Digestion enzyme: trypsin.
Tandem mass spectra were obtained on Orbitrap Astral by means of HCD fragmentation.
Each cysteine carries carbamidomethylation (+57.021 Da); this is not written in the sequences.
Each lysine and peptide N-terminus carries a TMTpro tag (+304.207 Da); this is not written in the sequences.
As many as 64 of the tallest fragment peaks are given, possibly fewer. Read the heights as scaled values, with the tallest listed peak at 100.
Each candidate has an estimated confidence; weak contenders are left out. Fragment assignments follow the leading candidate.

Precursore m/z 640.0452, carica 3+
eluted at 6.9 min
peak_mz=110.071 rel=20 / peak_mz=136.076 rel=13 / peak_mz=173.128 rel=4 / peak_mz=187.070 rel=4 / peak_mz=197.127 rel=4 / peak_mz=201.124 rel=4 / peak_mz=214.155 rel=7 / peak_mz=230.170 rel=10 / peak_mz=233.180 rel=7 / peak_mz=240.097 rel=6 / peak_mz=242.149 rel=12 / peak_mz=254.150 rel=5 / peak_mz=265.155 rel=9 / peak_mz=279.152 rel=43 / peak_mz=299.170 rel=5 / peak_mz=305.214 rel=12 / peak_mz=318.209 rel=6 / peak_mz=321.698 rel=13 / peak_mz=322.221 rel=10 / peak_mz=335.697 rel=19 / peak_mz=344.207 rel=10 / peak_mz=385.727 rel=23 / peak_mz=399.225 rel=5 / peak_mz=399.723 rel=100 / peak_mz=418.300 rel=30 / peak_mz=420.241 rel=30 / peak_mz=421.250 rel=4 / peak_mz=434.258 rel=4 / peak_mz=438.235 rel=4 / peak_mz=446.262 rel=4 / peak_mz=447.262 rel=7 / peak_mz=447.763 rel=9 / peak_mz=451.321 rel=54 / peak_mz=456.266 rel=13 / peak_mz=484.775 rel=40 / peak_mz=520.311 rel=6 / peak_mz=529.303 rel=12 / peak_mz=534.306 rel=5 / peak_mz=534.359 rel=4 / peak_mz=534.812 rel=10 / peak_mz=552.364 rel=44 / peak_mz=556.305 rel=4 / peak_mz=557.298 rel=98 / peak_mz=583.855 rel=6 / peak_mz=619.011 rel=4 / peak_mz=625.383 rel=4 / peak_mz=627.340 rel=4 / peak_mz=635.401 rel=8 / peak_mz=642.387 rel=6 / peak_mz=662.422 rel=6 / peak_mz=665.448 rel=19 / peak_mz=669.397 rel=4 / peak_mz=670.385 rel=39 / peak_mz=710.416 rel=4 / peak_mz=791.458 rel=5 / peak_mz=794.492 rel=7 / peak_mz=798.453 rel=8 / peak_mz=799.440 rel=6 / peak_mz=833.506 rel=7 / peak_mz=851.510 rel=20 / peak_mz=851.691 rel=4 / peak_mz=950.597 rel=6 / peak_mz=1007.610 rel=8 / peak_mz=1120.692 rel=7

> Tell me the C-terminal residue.
K, that is, lysine.

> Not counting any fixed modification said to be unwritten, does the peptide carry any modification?
Modifications to report: none.

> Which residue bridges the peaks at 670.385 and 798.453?
The residue matching the gap of 128.068 is glutamine (Q), residue mass 128.059.

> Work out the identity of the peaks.
y1 +K: 451.321
y2 +T: 552.364
y3 +L: 665.448
y4 +E: 794.492
y5 +G: 851.510
y6 +V: 950.597
y7 +G: 1007.610
y8 +L: 1120.692
b1 +D: 420.241
b2 +H: 557.298
b2 2+: 279.152
b3 +I: 670.385
b3 2+: 335.697
b4 +Q: 798.453
b4 2+: 399.723
b5 2+ +L: 456.266
b6 2+ +G: 484.775
b7 2+ +V: 534.306
b9 2+ +GE: 627.340
y2-H2O: 534.359
y5-H2O: 833.506
b5-H2O 2+: 447.262
a2: 529.303
a3: 642.387
GE internal: 187.070
IQ-CO internal: 214.155
IQ internal: 242.149
QLG internal: 299.170
VGEL internal: 399.225
imm(H): 110.071
intact tag: 305.214

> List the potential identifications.
* DHIQLGVGELTK (high, 99%)